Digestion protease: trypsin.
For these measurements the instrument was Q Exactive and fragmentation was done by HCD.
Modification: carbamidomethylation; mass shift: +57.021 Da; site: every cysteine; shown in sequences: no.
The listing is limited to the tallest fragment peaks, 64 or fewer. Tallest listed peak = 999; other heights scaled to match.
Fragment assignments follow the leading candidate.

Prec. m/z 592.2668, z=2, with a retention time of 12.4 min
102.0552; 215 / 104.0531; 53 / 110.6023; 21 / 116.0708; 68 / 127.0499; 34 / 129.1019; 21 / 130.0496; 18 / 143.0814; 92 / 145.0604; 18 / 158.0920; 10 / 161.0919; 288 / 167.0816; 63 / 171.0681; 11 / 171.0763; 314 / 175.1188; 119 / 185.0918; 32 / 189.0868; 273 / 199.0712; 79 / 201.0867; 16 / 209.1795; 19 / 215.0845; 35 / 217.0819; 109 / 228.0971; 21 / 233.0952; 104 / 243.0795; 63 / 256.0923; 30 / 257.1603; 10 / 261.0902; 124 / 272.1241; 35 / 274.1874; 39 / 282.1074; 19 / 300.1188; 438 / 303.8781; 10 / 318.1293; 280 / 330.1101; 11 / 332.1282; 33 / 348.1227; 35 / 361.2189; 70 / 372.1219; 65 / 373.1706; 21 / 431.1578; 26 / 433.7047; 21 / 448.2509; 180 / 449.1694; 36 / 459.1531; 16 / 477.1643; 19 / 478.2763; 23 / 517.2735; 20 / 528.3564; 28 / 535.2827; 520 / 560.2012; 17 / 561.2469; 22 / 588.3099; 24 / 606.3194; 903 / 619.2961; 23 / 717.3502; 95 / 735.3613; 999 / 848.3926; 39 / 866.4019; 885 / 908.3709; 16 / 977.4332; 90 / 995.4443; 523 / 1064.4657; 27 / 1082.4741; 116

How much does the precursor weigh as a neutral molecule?
Evaluating 2 × (m/z − 1.00728) gives 1182.519 Da.

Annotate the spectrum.
175.1188 → y1
274.1874 → y2
361.2189 → y3
448.2509 → y4
535.2827 → y5
606.3194 → y6
735.3613 → y7
866.4019 → y8
433.7047 → y8²⁺
995.4443 → y9
1082.4741 → y10
189.0868 → b2
318.1293 → b3
449.1694 → b4
158.0920 → y1-NH3
257.1603 → y2-NH3
517.2735 → y5-H2O
588.3099 → y6-H2O
717.3502 → y7-H2O
848.3926 → y8-H2O
977.4332 → y9-H2O
1064.4657 → y10-H2O
171.0763 → b2-H2O
300.1188 → b3-H2O
431.1578 → b4-H2O
560.2012 → b5-H2O
161.0919 → a2
199.0712 → internal-SE-H2O
201.0867 → internal-EA
217.0819 → internal-SE
233.0952 → internal-EM-CO
243.0795 → internal-EM-H2O
261.0902 → internal-EM
330.1101 → internal-SEM-H2O
332.1282 → internal-MEA
348.1227 → internal-SEM
477.1643 → internal-SEME
102.0552 → E immonium
104.0531 → M immonium

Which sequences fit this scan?
TSEMEASSSVR
Probability correct: 0.99
Runners-up: none close